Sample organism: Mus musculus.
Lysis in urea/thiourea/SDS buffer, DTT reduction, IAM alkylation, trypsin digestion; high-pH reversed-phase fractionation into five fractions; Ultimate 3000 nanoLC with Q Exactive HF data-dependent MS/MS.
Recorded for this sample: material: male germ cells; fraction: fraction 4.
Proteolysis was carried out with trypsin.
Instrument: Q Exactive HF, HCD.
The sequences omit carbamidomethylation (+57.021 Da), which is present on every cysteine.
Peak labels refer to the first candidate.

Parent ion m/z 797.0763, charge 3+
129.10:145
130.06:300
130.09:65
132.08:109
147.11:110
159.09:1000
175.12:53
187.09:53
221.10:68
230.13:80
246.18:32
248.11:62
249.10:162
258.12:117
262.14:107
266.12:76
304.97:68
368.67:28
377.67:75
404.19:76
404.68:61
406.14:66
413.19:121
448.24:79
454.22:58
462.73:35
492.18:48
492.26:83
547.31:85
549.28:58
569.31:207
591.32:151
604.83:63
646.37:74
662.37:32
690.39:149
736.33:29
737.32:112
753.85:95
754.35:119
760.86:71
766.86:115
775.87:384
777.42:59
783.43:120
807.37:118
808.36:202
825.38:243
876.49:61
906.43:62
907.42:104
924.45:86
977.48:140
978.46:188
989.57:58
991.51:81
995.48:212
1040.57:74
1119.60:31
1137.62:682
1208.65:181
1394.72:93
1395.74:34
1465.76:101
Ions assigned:
* 147.11 = y1
* 262.14 = y2
* 448.24 = y4
* 547.31 = y5
* 646.37 = y6
* 783.43 = y7
* 1040.57 = y10
* 1137.62 = y11
* 569.31 = y11++
* 1208.65 = y12
* 604.83 = y12++
* 1394.72 = y13
* 266.12 = b2
* 754.35 = b7
* 377.67 = b7++
* 825.38 = b8
* 413.19 = b8++
* 924.45 = b9
* 462.73 = b9++
* 995.48 = b10
* 129.10 = y1-H2O
* 130.09 = y1-NH3
* 248.11 = b2-H2O
* 249.10 = b2-NH3
* 736.33 = b7-H2O
* 737.32 = b7-NH3
* 368.67 = b7-H2O++
* 807.37 = b8-H2O
* 808.36 = b8-NH3
* 404.19 = b8-H2O++
* 404.68 = b8-NH3++
* 906.43 = b9-H2O
* 907.42 = b9-NH3
* 454.22 = b9-NH3++
* 977.48 = b10-H2O
* 978.46 = b10-NH3
* 230.13 = AW-CO internal
* 258.12 = AW internal
* 492.26 = PSGLH internal
* 591.32 = PSGLHV internal
* 159.09 = immonium W
Putative IDs: {"QHSSSINAVAWAPSGLHVVSVDK": 0.99}
Elemental formula: C105H165N31O33; Calculated mass: 2388.2186 Da; Mass error: -4.8 ppm; Explained intensity: 73%; Bonds covered: 14 of 22; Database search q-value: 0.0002; Protein: Autophagy-related protein 16-1 (Atg16l1, Q8C0J2); Position in protein: 575-597; Precursor neutral mass: 2388.207 Da